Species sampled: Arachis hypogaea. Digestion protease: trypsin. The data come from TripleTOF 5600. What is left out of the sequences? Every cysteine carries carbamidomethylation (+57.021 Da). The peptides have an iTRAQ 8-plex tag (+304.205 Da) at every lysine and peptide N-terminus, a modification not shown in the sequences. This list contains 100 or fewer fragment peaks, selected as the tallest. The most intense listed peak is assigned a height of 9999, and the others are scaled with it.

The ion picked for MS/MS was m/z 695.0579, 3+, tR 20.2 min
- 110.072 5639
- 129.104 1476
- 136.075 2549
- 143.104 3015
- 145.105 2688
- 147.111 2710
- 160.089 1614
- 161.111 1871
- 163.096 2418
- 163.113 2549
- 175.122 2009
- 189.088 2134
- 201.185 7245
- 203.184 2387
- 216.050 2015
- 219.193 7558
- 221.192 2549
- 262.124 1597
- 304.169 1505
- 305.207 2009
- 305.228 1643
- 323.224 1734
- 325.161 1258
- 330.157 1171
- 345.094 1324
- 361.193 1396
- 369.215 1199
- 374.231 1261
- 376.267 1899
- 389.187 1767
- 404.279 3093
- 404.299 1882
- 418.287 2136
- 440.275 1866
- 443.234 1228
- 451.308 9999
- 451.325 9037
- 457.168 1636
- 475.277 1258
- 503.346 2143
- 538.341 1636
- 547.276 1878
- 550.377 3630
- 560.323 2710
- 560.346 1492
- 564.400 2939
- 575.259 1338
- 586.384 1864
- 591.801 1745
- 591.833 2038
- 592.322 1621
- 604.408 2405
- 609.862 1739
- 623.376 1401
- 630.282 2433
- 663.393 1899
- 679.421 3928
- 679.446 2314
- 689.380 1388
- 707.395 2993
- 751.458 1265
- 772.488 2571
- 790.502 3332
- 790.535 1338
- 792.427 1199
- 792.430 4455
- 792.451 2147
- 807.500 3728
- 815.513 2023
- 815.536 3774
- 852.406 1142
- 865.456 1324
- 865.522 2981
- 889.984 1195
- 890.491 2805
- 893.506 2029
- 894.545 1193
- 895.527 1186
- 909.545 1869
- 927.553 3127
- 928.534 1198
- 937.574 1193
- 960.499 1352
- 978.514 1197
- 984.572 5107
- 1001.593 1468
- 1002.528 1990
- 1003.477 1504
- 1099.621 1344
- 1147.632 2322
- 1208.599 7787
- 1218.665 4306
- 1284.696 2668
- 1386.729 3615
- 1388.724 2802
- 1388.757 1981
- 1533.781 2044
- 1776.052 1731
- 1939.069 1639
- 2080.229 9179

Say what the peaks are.
ion	m/z
y1	451.325
y2	550.377
y3	679.421
y4	865.522
y6	1099.621
b1	404.279
b2	503.346
b3	604.408
b5	790.502
b6	927.553
b7	984.572
b8	1147.632
b9	1218.665
b11	1533.781
b3-H2O	586.384
b5-H2O	772.488
b6-H2O	909.545
b10-H2O	1386.729
p-NH3^3+	689.380
imm H	110.072
imm Y	136.075

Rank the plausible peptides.
- VVTVSHGYAWEVK, 99%